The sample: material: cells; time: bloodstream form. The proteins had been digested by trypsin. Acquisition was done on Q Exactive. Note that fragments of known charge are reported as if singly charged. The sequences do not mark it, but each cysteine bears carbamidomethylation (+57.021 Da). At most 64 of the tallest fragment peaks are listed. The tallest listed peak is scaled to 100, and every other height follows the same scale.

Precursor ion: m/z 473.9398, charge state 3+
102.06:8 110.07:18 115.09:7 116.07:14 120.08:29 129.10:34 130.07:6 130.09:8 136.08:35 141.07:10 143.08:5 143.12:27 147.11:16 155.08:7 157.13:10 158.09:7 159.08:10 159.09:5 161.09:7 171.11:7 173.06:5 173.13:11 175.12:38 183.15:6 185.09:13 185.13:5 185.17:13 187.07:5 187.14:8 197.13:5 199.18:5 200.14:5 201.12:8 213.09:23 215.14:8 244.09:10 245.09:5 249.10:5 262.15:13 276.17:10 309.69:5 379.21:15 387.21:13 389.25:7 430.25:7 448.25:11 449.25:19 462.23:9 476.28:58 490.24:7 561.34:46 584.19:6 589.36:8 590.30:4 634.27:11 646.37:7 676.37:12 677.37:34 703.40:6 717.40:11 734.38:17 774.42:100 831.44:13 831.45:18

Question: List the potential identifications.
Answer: LQHPGLANISLTR
Confidence in the match: very strong, 99%

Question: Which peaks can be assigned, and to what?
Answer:
- 110.07: H immonium
- 158.09: y1-NH3
- 175.12: y1
- 276.17: y2
- 379.21: b3
- 389.25: y3
- 476.28: y4
- 589.36: y5
- 646.37: b6
- 703.40: y6
- 717.40: b7
- 831.45: b8

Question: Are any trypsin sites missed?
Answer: Missed sites: 0.

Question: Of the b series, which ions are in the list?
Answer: b3, b6, b7 and b8.

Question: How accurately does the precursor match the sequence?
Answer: The calculated m/z equals 473.9404; accordingly, the error equals -1.3 ppm.

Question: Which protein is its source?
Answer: Tetratricopeptide repeat protein (Tb10.70.5350, Q38C06), residues 777 to 789.